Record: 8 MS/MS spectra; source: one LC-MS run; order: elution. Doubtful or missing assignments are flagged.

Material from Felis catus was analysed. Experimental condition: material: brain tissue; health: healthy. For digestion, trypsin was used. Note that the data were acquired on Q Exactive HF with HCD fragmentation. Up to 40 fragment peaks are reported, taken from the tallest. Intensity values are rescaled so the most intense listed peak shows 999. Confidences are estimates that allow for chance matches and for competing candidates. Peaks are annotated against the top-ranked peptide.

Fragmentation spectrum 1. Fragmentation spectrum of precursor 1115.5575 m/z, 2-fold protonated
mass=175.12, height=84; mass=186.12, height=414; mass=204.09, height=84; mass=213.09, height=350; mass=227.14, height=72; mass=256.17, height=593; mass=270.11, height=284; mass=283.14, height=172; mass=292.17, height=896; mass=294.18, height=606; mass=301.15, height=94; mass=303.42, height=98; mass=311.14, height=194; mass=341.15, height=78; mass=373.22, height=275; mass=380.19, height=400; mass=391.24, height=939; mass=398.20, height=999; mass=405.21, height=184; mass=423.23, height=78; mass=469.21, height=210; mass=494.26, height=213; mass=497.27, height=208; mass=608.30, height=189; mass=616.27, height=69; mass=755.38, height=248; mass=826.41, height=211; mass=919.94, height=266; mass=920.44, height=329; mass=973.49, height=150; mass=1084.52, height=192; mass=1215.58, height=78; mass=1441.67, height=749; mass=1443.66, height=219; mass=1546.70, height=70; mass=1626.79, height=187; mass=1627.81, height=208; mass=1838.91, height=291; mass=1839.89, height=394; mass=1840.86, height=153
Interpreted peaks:
- 294.18: y2
- 423.23: y3
- 494.26: y4
- 608.30: y5
- 755.38: y6
- 826.41: y7
- 973.49: y8
- 1215.58: y10
- 1441.67: y12
- 1626.79: y14
- 919.94: y16²⁺
- 292.17: b2
- 391.24: b3
- 405.21: y3-H2O
- 1084.52: y9-NH3
- 373.22: b3-H2O
- 186.12: int. GK
- 213.09: int. PD
- 270.11: int. PDG
- 301.15: int. DGK
- 341.15: int. PEN
- 398.20: int. PDGK
- 469.21: int. PENQ
- 616.27: int. PENQF
- 920.44: y16²⁺ isotope
Putative IDs:
1. YKVPDGKPENQFAFNAEFK via the M+1 peak (confidence 99%)
Modified residues: none | Elemental formula: C104H149N25O30 | Theoretical neutral mass: 2228.0902 Da | Backbone bonds with an ion: 12 of 18 | Organism: Felis catus

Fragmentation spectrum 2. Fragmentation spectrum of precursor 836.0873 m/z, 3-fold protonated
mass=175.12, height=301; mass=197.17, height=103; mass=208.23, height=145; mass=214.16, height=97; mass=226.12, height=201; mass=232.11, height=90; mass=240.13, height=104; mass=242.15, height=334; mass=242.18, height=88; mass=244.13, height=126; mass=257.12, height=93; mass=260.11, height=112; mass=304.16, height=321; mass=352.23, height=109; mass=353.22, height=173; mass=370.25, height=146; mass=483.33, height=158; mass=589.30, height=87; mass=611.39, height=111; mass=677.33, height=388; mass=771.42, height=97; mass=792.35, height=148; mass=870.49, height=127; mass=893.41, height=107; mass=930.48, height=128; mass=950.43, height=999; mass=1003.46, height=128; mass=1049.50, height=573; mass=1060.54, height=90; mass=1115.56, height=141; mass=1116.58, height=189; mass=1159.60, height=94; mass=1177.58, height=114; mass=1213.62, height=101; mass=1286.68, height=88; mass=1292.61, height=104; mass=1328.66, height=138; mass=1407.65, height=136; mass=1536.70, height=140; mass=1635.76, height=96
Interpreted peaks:
- 175.12: y1
- 304.16: y2
- 677.33: y5
- 792.35: y6
- 893.41: y7
- 950.43: y8
- 1049.50: y9
- 1177.58: y10
- 589.30: y10²⁺
- 1292.61: y11
- 1407.65: y12
- 1536.70: y13
- 1635.76: y14
- 242.18: b2
- 370.25: b3
- 483.33: b4
- 611.39: b5
- 771.42: b6
- 870.49: b7
- 1213.62: b10
- 1328.66: b11
- 1159.60: y10-H2O
- 1003.46: y17-NH3²⁺
- 352.23: b3-H2O
- 353.22: b3-NH3
- 214.16: int. LQ-CO
- 232.11: int. C(cam)V-CO
- 242.15: int. LQ
- 244.13: int. DK
- 260.11: int. C(cam)V
Putative IDs:
1. KLQIQC(cam)VVEDDKVGTDMLEER via the M+1 peak (confidence 99%)
Modified residues: carbamidomethylation on C6 | Elemental formula: C104H177N29O38S2 | Theoretical neutral mass: 2504.2251 Da | Backbone bonds with an ion: 17 of 20 | Organism: Felis catus

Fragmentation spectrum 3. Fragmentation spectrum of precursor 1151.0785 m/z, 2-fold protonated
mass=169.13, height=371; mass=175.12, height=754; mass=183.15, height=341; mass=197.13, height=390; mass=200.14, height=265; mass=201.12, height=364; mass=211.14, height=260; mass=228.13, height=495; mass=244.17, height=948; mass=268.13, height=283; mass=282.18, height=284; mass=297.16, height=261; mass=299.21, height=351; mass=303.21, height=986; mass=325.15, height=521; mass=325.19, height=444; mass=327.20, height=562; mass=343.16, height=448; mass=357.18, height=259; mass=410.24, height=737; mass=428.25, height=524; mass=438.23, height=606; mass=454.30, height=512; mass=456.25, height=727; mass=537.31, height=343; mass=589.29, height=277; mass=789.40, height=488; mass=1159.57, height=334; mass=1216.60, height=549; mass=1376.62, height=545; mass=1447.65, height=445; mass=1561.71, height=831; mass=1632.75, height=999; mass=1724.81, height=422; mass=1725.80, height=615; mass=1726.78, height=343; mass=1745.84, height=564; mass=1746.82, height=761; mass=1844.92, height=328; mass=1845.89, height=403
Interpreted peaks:
- 303.21: y2
- 789.40: y6
- 1159.57: y9
- 1216.60: y10
- 1376.62: y11
- 1447.65: y12
- 1561.71: y13
- 1632.75: y14
- 1745.84: y15
- 343.16: b4
- 456.25: b5
- 268.13: b3-H2O
- 325.15: b4-H2O
- 438.23: b5-H2O
- 537.31: b6-H2O
- 201.12: a2
- 428.25: a5
- 228.13: int. GGI
- 327.20: int. VGGI
Putative IDs:
1. EVGGIVLANAC(cam)GPC(cam)IGQWDRK via the M+1 peak (confidence 99%)
Modified residues: carbamidomethylation on C11 and carbamidomethylation on C14 | Elemental formula: C98H158N30O30S2 | Theoretical neutral mass: 2299.1202 Da | Backbone bonds with an ion: 11 of 20 | Organism: Felis catus

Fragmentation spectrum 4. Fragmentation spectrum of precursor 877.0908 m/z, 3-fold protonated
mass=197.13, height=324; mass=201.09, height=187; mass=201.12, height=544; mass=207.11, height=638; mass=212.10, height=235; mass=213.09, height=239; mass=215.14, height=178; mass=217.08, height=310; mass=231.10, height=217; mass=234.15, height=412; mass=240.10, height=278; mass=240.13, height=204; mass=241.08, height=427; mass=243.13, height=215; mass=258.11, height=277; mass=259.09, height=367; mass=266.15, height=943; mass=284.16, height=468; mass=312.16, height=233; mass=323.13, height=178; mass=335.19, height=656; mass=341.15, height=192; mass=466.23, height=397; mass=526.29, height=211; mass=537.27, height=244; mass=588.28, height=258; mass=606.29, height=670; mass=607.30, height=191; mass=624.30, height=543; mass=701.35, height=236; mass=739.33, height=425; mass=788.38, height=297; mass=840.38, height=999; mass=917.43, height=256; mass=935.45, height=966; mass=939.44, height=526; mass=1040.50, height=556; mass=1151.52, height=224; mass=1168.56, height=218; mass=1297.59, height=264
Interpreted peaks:
- 234.15: y2
- 335.19: y3
- 466.23: y4
- 537.27: y5
- 624.30: y6
- 739.33: y7
- 840.38: y8
- 939.44: y9
- 1040.50: y10
- 1168.56: y11
- 1297.59: y12
- 217.08: b2
- 701.35: b6
- 788.38: b7
- 935.45: b8
- 606.29: y6-H2O
- 1151.52: y11-NH3
- 312.16: b3-H2O
- 917.43: b8-H2O
- 197.13: int. PV
- 201.12: int. SL
- 215.14: int. TL
- 240.10: int. EQ-H2O
- 243.13: int. LE
- 258.11: int. EQ
- 266.15: int. PVS-H2O
- 284.16: int. PVS
Putative IDs:
1. DTLKQDSFPVSLEQTVTDSAMTSK via the M+1 peak (confidence 85%)
Modified residues: none | Elemental formula: C111H182N28O43S | Theoretical neutral mass: 2627.2636 Da | Backbone bonds with an ion: 15 of 23 | Organism: Felis catus

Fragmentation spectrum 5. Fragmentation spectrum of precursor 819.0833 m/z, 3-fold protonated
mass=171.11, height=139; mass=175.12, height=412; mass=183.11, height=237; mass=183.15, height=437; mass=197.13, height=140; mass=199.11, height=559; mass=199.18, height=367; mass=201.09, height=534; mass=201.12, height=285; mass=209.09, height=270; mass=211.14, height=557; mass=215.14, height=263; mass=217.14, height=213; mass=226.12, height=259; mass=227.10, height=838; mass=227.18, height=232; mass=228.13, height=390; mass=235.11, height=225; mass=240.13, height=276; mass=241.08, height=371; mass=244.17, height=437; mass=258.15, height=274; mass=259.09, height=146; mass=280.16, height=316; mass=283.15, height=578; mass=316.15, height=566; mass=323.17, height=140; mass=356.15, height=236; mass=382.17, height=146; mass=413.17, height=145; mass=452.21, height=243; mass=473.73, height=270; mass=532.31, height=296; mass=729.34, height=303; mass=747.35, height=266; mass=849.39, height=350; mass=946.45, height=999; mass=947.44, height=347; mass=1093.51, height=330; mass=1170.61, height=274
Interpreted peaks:
- 532.31: y5
- 849.39: y8
- 946.45: y9
- 473.73: y9²⁺
- 1093.51: y10
- 171.11: b2
- 228.13: b3
- 747.35: b8
- 258.15: y2-NH3
- 729.34: b8-H2O
Putative IDs:
1. GIGMGMTVPISFAVFPSDDGSLQK via the M+1 peak (confidence 90%)
Modified residues: none | Elemental formula: C109H172N26O34S2 | Theoretical neutral mass: 2453.1971 Da | Backbone bonds with an ion: 7 of 23 | Organism: Felis catus

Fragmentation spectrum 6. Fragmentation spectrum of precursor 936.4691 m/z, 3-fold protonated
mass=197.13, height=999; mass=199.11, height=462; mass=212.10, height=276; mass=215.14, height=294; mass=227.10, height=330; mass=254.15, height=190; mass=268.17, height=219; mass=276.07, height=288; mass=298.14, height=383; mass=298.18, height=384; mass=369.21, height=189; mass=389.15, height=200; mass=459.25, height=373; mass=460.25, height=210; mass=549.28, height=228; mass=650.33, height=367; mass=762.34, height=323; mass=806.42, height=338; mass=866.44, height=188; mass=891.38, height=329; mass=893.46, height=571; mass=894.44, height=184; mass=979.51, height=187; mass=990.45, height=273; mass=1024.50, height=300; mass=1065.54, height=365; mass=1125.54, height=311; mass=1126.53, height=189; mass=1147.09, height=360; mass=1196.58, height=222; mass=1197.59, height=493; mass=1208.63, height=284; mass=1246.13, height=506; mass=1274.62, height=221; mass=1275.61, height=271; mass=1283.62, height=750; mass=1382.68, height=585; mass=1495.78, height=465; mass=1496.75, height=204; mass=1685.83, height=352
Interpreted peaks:
- 549.28: y4
- 650.33: y5
- 806.42: y7
- 893.46: y8
- 1024.50: y9
- 1125.54: y10
- 1196.58: y11
- 1382.68: y12
- 866.44: y15²⁺
- 215.14: b2
- 197.13: b2-H2O
- 298.18: b3-H2O
Putative IDs:
1. LTTPTYGDLNHLVWATMSGVTTC(cam)LR (confidence 40%)

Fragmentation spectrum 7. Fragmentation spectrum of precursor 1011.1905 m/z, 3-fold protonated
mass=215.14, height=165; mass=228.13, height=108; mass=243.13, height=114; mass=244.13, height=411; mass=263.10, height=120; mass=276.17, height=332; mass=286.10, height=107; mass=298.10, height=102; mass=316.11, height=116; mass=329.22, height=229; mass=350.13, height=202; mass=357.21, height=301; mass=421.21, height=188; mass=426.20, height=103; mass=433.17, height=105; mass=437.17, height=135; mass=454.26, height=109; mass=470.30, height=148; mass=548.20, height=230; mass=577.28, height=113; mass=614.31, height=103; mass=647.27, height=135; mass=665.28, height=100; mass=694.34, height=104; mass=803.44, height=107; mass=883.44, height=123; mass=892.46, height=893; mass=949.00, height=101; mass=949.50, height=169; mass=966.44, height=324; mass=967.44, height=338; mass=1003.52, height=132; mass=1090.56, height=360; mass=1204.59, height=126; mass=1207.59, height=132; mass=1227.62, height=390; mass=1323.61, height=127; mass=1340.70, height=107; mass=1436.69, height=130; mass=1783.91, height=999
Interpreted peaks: no ion series assigned
Putative IDs: no confident match

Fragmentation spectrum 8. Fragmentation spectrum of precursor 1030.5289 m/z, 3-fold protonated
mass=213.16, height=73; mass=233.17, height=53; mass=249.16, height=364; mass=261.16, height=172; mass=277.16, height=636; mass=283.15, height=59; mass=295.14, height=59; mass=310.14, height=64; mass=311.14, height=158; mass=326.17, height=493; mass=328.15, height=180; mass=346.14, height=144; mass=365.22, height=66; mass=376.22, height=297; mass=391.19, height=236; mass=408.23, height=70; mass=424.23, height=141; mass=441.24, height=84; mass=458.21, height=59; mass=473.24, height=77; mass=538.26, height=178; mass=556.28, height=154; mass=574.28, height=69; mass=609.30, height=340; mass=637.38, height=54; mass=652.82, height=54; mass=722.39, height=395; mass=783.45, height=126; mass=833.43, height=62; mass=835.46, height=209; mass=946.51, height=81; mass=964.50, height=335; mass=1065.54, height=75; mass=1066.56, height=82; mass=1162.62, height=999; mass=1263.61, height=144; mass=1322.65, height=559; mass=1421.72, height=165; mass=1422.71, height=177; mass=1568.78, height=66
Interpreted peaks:
- 391.19: y3
- 538.26: y4
- 609.30: y5
- 722.39: y6
- 835.46: y7
- 964.50: y8
- 1065.54: y9
- 1162.62: y10
- 1322.65: y11
- 1421.72: y12
- 1568.78: y13
- 277.16: b2
- 376.22: b3
- 783.45: b6
- 946.51: b7
- 652.82: y11-H2O²⁺
- 249.16: a2
- 213.16: int. LV
- 233.17: int. LF-CO
- 261.16: int. LF
- 295.14: int. FF
- 310.14: int. PTE-H2O
- 311.14: int. FY
- 326.17: int. PLD
- 328.15: int. PTE
- 408.23: int. LFF
- 441.24: int. PTEI
- 473.24: int. PLDF
- 1422.71: y12 isotope
Putative IDs:
1. YLVLFFYPLDFTFVC(cam)PTEIIAFSER via the M+2 peak (confidence 99%)
Modified residues: carbamidomethylation on C15 | Elemental formula: C152H215N29O38S | Theoretical neutral mass: 3086.5504 Da | Backbone bonds with an ion: 15 of 24 | Organism: Felis catus